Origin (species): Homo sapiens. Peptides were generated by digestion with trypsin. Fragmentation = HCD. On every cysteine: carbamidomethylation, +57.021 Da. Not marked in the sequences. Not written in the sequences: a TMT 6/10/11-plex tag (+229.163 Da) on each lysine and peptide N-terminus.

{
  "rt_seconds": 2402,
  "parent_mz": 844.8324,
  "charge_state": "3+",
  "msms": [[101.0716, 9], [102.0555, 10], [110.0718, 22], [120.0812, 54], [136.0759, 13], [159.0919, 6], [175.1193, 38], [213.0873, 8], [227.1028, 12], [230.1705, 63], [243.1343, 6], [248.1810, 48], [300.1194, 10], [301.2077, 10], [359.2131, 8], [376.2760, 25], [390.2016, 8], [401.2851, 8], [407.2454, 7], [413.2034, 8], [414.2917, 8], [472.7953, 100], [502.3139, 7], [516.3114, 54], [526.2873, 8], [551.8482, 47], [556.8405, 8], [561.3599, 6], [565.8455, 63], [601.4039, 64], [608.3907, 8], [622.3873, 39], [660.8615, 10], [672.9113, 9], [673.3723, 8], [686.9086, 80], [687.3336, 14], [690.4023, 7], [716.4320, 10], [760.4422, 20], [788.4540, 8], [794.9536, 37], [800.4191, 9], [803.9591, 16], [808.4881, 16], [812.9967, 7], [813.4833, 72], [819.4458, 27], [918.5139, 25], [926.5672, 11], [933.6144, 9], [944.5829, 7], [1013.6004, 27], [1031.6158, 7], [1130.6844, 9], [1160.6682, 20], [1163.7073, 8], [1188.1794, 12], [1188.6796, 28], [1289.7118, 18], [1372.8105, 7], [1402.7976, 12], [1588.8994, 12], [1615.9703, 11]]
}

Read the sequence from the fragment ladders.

The 3+ precursor ion, m/z 844.8324, has neutral mass 2531.475 Da.

y series, read from the C-terminus, beginning at water plus a proton (19.018):
y1 175.1193: +156.1015 = R
y3 401.2851: +226.1658 = perhaps L/I + L/I
y5 601.4039: +200.1188 = a gap consistent with L/I + S, or T + V
y6 716.4320: +115.0281 = D
y7 813.4833: +97.0513 = P
y8 926.5672: +113.0839 = L/I
y9 1013.6004: +87.0332 = S
y10 1160.6682: +147.0678 = F
y11 1289.7118: +129.0436 = E
y12 1402.7976: +113.0858 = L/I
y14 1588.8994: +186.1018 = a gap consistent with S + V
From the last y ion to the intact peptide (MH+): 943.58 = a gap, left open

The b ions, taken from the N-terminus, build up from a proton (1.007):
b1 359.2131: +358.2058 = E with the terminal +229.16
b 944.5829: +585.3698 = a gap, left open
b 1031.6158: +87.0329 = S
b 1130.6844: +99.0686 = V
b 1372.8105: +242.1261 = a gap consistent with E + L/I

What the steps support is E[585.3698]SVLEFSLPD[200.1188][226.1658]R; they leave the rest open. L is written for L/I.

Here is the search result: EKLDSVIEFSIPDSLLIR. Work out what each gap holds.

585.3698 Da is K[+229.1629]LD, whose residues add up to 585.369.
200.1188 Da is SL, whose residues add up to 200.116.
226.1658 Da is LI, whose residues add up to 226.168.
Peptide mass: 2531.462 Da (calculated).

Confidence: very high
What each peak is:
m/z 175.1193: y1
m/z 401.2851: y3
m/z 601.4039: y5
m/z 301.2077: y5++
m/z 716.4320: y6
m/z 813.4833: y7
m/z 407.2454: y7++
m/z 926.5672: y8
m/z 1013.6004: y9
m/z 1160.6682: y10
m/z 1289.7118: y11
m/z 1402.7976: y12
m/z 1588.8994: y14
m/z 794.9536: y14++
m/z 359.2131: b1
m/z 944.5829: b4
m/z 472.7953: b4++
m/z 1031.6158: b5
m/z 516.3114: b5++
m/z 1130.6844: b6
m/z 565.8455: b6++
m/z 622.3873: b7++
m/z 1372.8105: b8
m/z 686.9086: b8++
m/z 760.4422: b9++
m/z 803.9591: b10++
m/z 556.8405: b6-H2O++
m/z 213.0873: internal PD
m/z 243.1343: internal IE
m/z 300.1194: internal PDS
m/z 390.2016: internal IEF
m/z 413.2034: internal SIPD
m/z 526.2873: internal PDSLL
m/z 102.0555: immonium E
m/z 120.0812: immonium F
m/z 230.1705: cleaved tag